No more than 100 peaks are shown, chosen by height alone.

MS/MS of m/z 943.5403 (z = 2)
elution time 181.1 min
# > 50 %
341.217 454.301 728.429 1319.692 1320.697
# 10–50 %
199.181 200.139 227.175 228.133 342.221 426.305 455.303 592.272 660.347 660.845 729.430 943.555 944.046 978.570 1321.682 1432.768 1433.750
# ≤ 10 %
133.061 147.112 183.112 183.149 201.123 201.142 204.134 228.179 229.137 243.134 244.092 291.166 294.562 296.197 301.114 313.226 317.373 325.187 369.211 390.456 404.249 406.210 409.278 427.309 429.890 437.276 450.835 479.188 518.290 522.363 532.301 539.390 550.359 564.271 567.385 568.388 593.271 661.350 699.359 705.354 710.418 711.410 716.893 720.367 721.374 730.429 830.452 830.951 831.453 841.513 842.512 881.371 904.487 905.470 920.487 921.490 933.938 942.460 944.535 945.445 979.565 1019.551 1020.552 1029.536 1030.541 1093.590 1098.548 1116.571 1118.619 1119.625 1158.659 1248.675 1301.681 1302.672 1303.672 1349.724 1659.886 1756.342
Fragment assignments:
147.112 y1 +K
204.134 y2 +G
291.166 y3 +S
404.249 y4 +L
518.290 y5 +N
728.429 y7 +PL
841.513 y8 +I
978.570 y9 +H
1093.590 y10 +D
1319.692 y12 +PE
660.347 y12++
1432.768 y13 +I
716.893 y13++
1659.886 y15 +NI
830.452 y15++
227.175 b2 +LI
341.217 b3 +N
454.301 b4 +I
567.385 b5 +I
1158.659 b10
710.418 y7-H2O
1301.681 y12-H2O
1302.672 y12-NH3
437.276 b4-NH3
550.359 b5-NH3
199.181 a2
313.226 a3
426.305 a4
539.390 a5
183.112 int LS-H2O
200.139 int IN-CO
201.123 int LS
228.133 int IN
325.187 int PLN
479.188 int PEDH
592.272 int PEDHI
201.142 int IN-CO isotope
228.179 b2 isotope
229.137 int IN isotope
342.221 b3 isotope
427.309 a4 isotope
455.303 b4 isotope
568.388 b5 isotope
593.271 int PEDHI isotope
660.845 y12++ isotope
661.350 y12++ 2nd isotope
729.430 y7 isotope
730.429 y7 2nd isotope
830.951 y15++ isotope
831.453 y15++ 2nd isotope
842.512 y8 isotope
1303.672 y12-NH3 isotope
1320.697 y12 isotope
Sequences that fit:
  LINIIPEDHIPLNLSGK 0.99
Elemental formula: C86H144N22O25 | Theoretical neutral mass: 1885.0673 Da | Error: -0.7 ppm | Intensity explained: 80% | Cleavages seen: 13 of 16 | Protein's organism: Homo sapiens | Observed mass: 1885.066 Da | Residues the ladder does not order: P6-E7, P11-L12

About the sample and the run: Organism: Homo sapiens. The sample: strain: K562; treatment: none (nuclear proteome); extract: nuclear extract, FASP digest; method: label-free, SAX fractionation; fraction: SAX pH 6. Peptides were fragmented with HCD.